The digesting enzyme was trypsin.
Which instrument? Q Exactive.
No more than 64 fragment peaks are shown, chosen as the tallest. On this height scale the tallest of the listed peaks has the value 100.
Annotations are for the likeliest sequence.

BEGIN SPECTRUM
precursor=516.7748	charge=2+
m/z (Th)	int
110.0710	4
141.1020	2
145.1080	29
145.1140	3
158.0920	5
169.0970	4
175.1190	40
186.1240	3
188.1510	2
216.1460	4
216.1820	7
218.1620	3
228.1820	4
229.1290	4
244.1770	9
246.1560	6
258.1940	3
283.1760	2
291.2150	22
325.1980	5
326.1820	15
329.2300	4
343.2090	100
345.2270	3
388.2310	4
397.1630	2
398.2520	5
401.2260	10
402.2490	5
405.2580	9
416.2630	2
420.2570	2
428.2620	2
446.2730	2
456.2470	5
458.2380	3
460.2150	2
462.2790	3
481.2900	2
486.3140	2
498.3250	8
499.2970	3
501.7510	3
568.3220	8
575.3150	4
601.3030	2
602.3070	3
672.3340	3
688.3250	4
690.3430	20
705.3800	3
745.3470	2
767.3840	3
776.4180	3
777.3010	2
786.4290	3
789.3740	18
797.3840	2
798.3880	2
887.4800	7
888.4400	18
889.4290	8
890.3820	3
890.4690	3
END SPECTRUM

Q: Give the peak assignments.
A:
| m/z | ion |
|---|---|
| 141.1020 | PA-CO internal |
| 145.1080 | tag ion |
| 158.0920 | y1-NH3 |
| 169.0970 | PA internal |
| 175.1190 | y1 |
| 216.1820 | a1 |
| 229.1290 | y2-NH3 |
| 244.1770 | b1 |
| 246.1560 | y2 |
| 325.1980 | y3-H2O |
| 326.1820 | y3-NH3 |
| 343.2090 | y3 |
| 345.2270 | b2 |
| 428.2620 | b3-H2O |
| 446.2730 | b3 |
| 458.2380 | y4 |
| 575.3150 | b4 |
| 672.3340 | b5-H2O |
| 688.3250 | y6 |
| 690.3430 | b5 |
| 789.3740 | y7 |

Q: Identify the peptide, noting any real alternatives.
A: [iTRAQ4plex]-VTTEDPAR
Assignment confidence: confident, 99%
Could also be: none close

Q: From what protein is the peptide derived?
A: Pyruvate carboxylase, mitochondrial (Pc, Q05920), residues 378 to 385 (other genes whose proteins hold it: 1).

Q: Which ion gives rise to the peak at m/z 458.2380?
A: mz=458.2380; ion=y4; description=the last 4 residues (DPAR), charge 1+